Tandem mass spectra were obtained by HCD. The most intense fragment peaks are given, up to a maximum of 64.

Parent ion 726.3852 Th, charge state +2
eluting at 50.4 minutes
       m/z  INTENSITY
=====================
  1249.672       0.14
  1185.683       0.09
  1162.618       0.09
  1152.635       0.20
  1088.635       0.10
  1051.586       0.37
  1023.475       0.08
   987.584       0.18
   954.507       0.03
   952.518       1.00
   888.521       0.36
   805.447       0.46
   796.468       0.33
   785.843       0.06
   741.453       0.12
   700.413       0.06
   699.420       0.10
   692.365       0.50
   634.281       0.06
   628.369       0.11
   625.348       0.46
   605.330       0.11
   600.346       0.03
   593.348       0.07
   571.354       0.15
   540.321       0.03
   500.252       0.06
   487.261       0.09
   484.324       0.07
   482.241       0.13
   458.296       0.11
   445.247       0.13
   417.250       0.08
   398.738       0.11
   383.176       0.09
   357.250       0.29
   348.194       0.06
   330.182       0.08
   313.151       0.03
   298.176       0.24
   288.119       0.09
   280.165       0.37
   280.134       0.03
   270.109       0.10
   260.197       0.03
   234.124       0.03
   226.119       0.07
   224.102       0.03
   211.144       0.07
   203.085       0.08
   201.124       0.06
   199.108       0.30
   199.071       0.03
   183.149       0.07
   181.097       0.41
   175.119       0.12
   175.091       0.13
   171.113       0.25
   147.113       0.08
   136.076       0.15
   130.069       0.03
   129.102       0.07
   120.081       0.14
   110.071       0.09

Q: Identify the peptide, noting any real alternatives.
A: MAPTVFLSM(+15.99)TPLK
Conf.: almost certain, 99%
Alternatives: -

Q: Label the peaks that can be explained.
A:
120.08 → imm. F
129.10 → y1-H2O
147.11 → y1
171.11 → PT-CO internal
175.09 → a2
181.10 → PT-H2O internal
183.15 → PL-CO internal
199.11 → PT internal
201.12 → TV internal
203.09 → b2
211.14 → PL internal
260.20 → y2
280.17 → PTV-H2O internal
298.18 → PTV internal
330.18 → TVF-H2O internal
348.19 → TVF internal
357.25 → y3
383.18 → b4-H2O
445.25 → PTVF internal
458.30 → y4
482.24 → b5-H2O
500.25 → b5
593.35 → y11-CH4SO++
605.33 → y5
625.35 → y11++
628.37 → y6-CH4SO
692.37 → y6
741.45 → y7-CH4SO
805.45 → y7
888.52 → y8-CH4SO
952.52 → y8
987.58 → y9-CH4SO
1051.59 → y9
1088.64 → y10-CH4SO
1152.64 → y10
1185.68 → y11-CH4SO